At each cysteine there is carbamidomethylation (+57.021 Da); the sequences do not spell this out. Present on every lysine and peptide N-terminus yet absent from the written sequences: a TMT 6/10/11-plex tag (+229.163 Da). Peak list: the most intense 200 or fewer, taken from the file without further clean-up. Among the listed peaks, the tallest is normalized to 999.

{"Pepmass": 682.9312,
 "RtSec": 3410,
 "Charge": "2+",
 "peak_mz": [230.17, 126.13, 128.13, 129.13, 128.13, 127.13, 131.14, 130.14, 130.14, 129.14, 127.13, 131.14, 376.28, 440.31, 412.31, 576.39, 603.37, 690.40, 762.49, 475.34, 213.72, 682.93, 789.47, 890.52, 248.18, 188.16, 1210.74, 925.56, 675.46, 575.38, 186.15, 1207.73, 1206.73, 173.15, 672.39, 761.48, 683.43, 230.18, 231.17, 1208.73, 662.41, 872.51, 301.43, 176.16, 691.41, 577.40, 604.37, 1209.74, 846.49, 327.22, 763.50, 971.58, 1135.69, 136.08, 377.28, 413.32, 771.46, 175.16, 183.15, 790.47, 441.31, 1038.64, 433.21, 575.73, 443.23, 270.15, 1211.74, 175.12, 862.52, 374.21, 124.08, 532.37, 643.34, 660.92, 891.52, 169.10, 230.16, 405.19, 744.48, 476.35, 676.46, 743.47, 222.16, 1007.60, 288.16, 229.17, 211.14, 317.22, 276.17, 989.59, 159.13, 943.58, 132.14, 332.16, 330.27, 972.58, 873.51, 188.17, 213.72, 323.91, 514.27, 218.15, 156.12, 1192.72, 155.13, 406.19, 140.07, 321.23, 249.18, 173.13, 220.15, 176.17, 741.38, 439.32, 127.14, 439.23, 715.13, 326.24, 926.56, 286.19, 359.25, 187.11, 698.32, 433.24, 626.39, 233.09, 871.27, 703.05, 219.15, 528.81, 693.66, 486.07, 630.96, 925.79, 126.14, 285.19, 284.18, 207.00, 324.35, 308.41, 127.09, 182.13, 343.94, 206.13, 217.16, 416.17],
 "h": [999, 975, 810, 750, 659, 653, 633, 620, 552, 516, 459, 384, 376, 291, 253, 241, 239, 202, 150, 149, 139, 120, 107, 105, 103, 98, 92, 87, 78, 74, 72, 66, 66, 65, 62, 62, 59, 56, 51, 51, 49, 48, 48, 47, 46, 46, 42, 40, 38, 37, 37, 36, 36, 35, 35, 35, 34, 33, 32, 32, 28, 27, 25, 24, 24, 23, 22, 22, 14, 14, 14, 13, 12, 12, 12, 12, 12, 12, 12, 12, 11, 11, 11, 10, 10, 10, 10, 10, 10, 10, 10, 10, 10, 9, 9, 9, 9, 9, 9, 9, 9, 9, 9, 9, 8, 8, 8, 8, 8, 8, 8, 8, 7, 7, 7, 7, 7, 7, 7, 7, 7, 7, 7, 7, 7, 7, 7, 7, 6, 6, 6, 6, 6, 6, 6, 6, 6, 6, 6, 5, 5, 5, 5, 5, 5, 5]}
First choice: PLYSVTVK
Confidence in the match: 99%
Formula: C59[13C]8H111N11[15N]2O16
Calculated monoisotopic mass: 1363.8481 Da
Explained intensity: 87%
Backbone bonds with an ion: 7 of 7
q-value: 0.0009
Protein: Ubiquitin carboxyl-terminal hydrolase 14 (Usp14, Q9JMA1)
Protein positions: 2-9
Measured neutral mass: 1363.848 Da
Assigned peaks: y1 +K 376.28, y2 +V 475.34, y3 +T 576.39, y4 +V 675.46, y5 +S 762.49, y6 +Y 925.56, y7 +L 1038.64, b1 +P 327.22, b2 +L 440.31, b3 +Y 603.37, b4 +S 690.40, b5 +V 789.47, b6 +T 890.52, b7 +V 989.59, y1-NH3 359.25, y5-H2O 744.48, b4-H2O 672.39, b5-H2O 771.46, b6-H2O 872.51, b7-H2O 971.58, a2 412.31, a3 575.38, a4 662.41, a5 761.48, a6 862.52, precursor^2 682.93, int. SV-H2O 169.10, int. SV 187.11, int. SVT-H2O 270.15, int. SVT 288.16, imm(Y) 136.08, cleaved tag 230.17, reporter ion 126.13, reporter ion 126.14, reporter ion 127.13, reporter ion 127.13, reporter ion 127.14, reporter ion 128.13, reporter ion 128.13, reporter ion 129.13, reporter ion 129.14, reporter ion 130.14, reporter ion 130.14, reporter ion 131.14, reporter ion 131.14, reporter ion iso1 132.14, cleaved tag iso1 231.17, y1 iso1 377.28, a2 iso1 413.32, b2 iso1 441.31, y2 iso1 476.35, y3 iso1 577.40, b3 iso1 604.37, y4 iso1 676.46, precursor^2 iso1 683.43, b4 iso1 691.41, y5 iso1 763.50, b5 iso1 790.47, b6-H2O iso1 873.51, b6 iso1 891.52, y6 iso1 926.56, b7-H2O iso1 972.58

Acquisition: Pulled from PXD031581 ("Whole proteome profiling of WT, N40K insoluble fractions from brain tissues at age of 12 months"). Source organism: Mus musculus. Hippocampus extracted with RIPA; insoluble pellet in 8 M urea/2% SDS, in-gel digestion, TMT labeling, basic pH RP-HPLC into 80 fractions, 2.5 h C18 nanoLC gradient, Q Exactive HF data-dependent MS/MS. The sample: run type: fraction series; material: hippocampus; time: 12 months of age; extract: RIPA-insoluble fraction (8 M urea, 2% SDS); tmt mix: wild type and N40K transgenic; fraction: 34. The digestion used trypsin. The measurements used Q Exactive HF as the mass spectrometer and HCD for fragmentation.